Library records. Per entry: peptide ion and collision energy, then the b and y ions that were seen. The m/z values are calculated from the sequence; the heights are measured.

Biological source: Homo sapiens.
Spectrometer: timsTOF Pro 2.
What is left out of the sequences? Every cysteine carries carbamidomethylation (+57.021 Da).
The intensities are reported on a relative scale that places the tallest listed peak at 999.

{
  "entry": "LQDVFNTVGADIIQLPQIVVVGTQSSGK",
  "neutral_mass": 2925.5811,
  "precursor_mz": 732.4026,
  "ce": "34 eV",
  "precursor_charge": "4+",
  "ions": [[242.150,848,"b2+"],[378.198,604,"y4+"],[456.245,366,"b4+"],[650.367,912,"y13++"],[664.326,436,"y7+"],[717.357,372,"b6+"],[763.394,494,"y8+"],[818.404,999,"b7+"],[827.480,250,"y16++"],[862.463,569,"y9+"],[917.473,302,"b8+"],[961.531,401,"y10+"],[1045.531,366,"b10+"],[1160.558,308,"b11+"],[1202.674,430,"y12+"],[1299.727,505,"y13+"],[1386.726,110,"b13+"]]
}

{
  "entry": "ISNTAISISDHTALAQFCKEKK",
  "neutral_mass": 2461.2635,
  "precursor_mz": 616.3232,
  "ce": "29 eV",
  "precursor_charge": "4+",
  "ions": [[275.208,129,"y2+"],[315.166,164,"b3+"],[404.250,85,"y3+"],[416.214,89,"b4+"],[420.226,110,"y6++"],[484.255,135,"y7++"],[487.251,210,"b5+"],[519.774,139,"y8++"],[532.345,56,"y4+"],[576.316,43,"y9++"],[600.335,134,"b6+"],[611.834,80,"y10++"],[656.331,133,"b13++"],[662.358,146,"y11++"],[687.367,146,"b7+"],[692.376,124,"y5+"],[730.888,129,"y12++"],[788.401,178,"y13++"],[800.451,112,"b8+"],[812.420,136,"b16++"],[831.917,489,"y14++"],[839.444,133,"y6+"],[887.483,62,"b9+"],[888.459,238,"y15++"],[931.975,999,"y16++"],[967.503,27,"y7+"],[988.517,604,"y17++"],[1024.036,224,"y18++"],[1038.540,88,"y8+"],[1074.560,216,"y19++"],[1131.581,83,"y20++"],[1151.624,63,"y9+"],[1222.661,30,"y10+"],[1311.654,152,"b13+"],[1323.709,83,"y11+"],[1460.768,89,"y12+"]]
}

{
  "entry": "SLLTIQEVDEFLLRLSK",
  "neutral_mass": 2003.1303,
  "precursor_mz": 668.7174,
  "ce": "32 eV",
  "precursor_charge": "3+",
  "ions": [[201.123,157,"b2+"],[314.207,220,"b3+"],[347.229,142,"y3+"],[415.255,266,"b4+"],[503.308,196,"y8++"],[503.330,216,"y4+"],[560.822,196,"y9++"],[610.356,162,"y10++"],[616.414,171,"y5+"],[656.398,124,"b6+"],[674.877,187,"y11++"],[729.498,245,"y6+"],[738.906,428,"y12++"],[785.440,126,"b7+"],[795.448,504,"y13++"],[829.462,117,"b14++"],[845.972,607,"y14++"],[876.567,79,"y7+"],[902.514,999,"y15++"],[1005.609,117,"y8+"],[1120.636,88,"y9+"],[1219.704,38,"y10+"],[1348.747,79,"y11+"],[1476.806,137,"y12+"]]
}

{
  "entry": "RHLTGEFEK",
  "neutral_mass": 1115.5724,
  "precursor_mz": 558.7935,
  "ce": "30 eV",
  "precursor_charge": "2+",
  "ions": [[276.155,260,"y2+"],[294.167,236,"b2+"],[407.251,514,"b3+"],[423.224,157,"y3+"],[508.299,189,"b4+"],[565.320,334,"b5+"],[609.288,283,"y5+"],[694.363,999,"b6+"],[710.336,321,"y6+"],[823.420,238,"y7+"],[841.432,317,"b7+"],[960.479,195,"y8+"],[970.474,247,"b8+"]]
}

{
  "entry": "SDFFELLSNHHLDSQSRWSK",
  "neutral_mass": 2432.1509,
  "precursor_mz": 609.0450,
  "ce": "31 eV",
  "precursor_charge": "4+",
  "ions": [[350.135,396,"b3+"],[420.224,206,"y3+"],[439.728,217,"y7++"],[497.203,254,"b4+"],[497.241,150,"y8++"],[553.783,242,"y9++"],[576.325,245,"y4+"],[622.313,301,"y10++"],[626.246,145,"b5+"],[663.357,154,"y5+"],[690.842,525,"y11++"],[739.330,106,"b6+"],[747.863,186,"y12++"],[791.379,999,"y13++"],[791.416,215,"y6+"],[847.922,553,"y14++"],[878.448,150,"y7+"],[904.464,399,"y15++"],[968.985,208,"y16++"],[993.475,138,"y8+"],[1042.519,258,"y17++"],[1106.559,301,"y9+"],[1243.618,165,"y10+"],[1380.677,68,"y11+"]]
}

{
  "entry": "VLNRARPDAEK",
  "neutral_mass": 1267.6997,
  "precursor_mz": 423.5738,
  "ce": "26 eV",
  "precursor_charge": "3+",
  "ions": [[213.160,108,"b2+"],[347.193,214,"y3+"],[355.725,379,"b6++"],[393.709,280,"y7++"],[461.764,626,"b8++"],[497.283,245,"b9++"],[528.781,137,"y9++"],[554.341,165,"b5+"],[561.804,999,"b10++"],[585.323,256,"y10++"],[710.442,172,"b6+"],[715.373,245,"y6+"],[922.522,139,"b8+"]]
}

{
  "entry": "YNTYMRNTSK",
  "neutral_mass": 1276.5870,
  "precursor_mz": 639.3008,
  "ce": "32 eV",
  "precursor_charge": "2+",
  "ions": [[278.114,999,"b2+"],[379.161,406,"b3+"],[449.235,251,"y4+"],[605.337,226,"y5+"],[736.377,644,"y6+"],[899.440,374,"y7+"],[943.409,142,"b7+"],[1000.488,774,"y8+"],[1044.457,509,"b8+"],[1114.531,206,"y9+"],[1131.489,232,"b9+"]]
}

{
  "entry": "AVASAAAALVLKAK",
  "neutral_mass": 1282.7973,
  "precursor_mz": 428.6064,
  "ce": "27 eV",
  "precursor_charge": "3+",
  "ions": [[459.329,178,"y4+"],[557.353,830,"y12++"],[558.397,526,"y5+"],[671.481,384,"y6+"],[742.519,999,"y7+"],[813.556,285,"y8+"]]
}

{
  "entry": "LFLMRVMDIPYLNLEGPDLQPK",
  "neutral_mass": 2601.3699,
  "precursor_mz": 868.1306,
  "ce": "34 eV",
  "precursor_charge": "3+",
  "ions": [[244.166,287,"y2+"],[372.224,398,"y3+"],[446.251,491,"b7++"],[498.772,999,"y9++"],[555.793,340,"y10++"],[560.306,486,"b9++"],[600.335,331,"y5+"],[608.833,416,"b10++"],[612.335,433,"y11++"],[661.385,336,"b5+"],[690.364,588,"b11++"],[697.388,265,"y6+"],[742.393,822,"y13++"],[746.906,508,"b12++"],[754.409,888,"y7+"],[760.454,283,"b6+"],[798.935,477,"y14++"],[803.928,349,"b13++"],[856.449,442,"y15++"],[860.470,455,"b14++"],[883.452,977,"y8+"],[891.494,371,"b7+"],[921.969,380,"y16++"],[924.991,530,"b15++"],[953.502,389,"b16++"],[996.536,438,"y9+"],[1006.521,243,"b8+"],[1049.554,225,"y18++"],[1059.542,393,"b18++"],[1110.579,243,"y10+"],[1116.084,416,"b19++"],[1119.605,566,"b9+"],[1171.616,287,"y20++"],[1180.113,300,"b20++"],[1223.663,203,"y11+"],[1245.150,239,"y21++"],[1379.721,203,"b11+"],[1483.779,256,"y13+"],[1492.805,270,"b12+"],[1606.848,252,"b13+"]]
}

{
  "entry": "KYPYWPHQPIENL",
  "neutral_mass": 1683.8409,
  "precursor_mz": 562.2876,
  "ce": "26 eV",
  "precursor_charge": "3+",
  "ions": [[246.145,254,"y2+"],[292.166,431,"b2+"],[375.187,440,"y3+"],[550.769,949,"b8++"],[552.282,754,"b4+"],[585.324,268,"y5+"],[599.296,504,"b9++"],[655.838,999,"b10++"],[697.349,631,"y11++"],[720.359,881,"b11++"],[738.361,427,"b5+"],[777.380,518,"b12++"],[778.880,209,"y12++"],[835.414,236,"b6+"],[972.473,50,"b7+"],[1100.531,295,"b8+"]]
}

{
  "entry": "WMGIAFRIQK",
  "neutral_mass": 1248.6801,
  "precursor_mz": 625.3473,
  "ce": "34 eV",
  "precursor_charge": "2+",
  "ions": [[275.171,333,"y2+"],[318.127,268,"b2+"],[375.149,409,"b3+"],[488.233,302,"b4+"],[544.357,471,"y4+"],[691.425,624,"y5+"],[762.462,308,"y6+"],[862.439,223,"b7+"],[875.546,454,"y7+"],[932.568,999,"y8+"],[975.523,133,"b8+"],[1063.608,257,"y9+"],[1103.582,158,"b9+"]]
}

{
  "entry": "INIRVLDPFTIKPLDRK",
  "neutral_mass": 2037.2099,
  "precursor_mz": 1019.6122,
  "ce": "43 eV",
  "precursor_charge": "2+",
  "ions": [[303.214,500,"y2+"],[497.319,999,"b4+"],[756.473,679,"y6+"],[824.499,807,"b7+"],[1214.726,679,"y10+"],[1329.753,320,"y11+"]]
}

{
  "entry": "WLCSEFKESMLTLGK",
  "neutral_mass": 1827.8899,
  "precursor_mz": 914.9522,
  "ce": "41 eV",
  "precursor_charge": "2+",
  "ions": [[300.171,999,"b2+"],[317.218,701,"y3+"],[460.201,361,"b3+"],[662.391,609,"y6+"],[676.276,744,"b5+"],[749.423,708,"y7+"],[878.465,524,"y8+"],[1006.560,723,"y9+"],[1282.671,333,"y11+"],[1298.554,298,"b10+"],[1369.703,149,"y12+"],[1625.770,255,"b13+"]]
}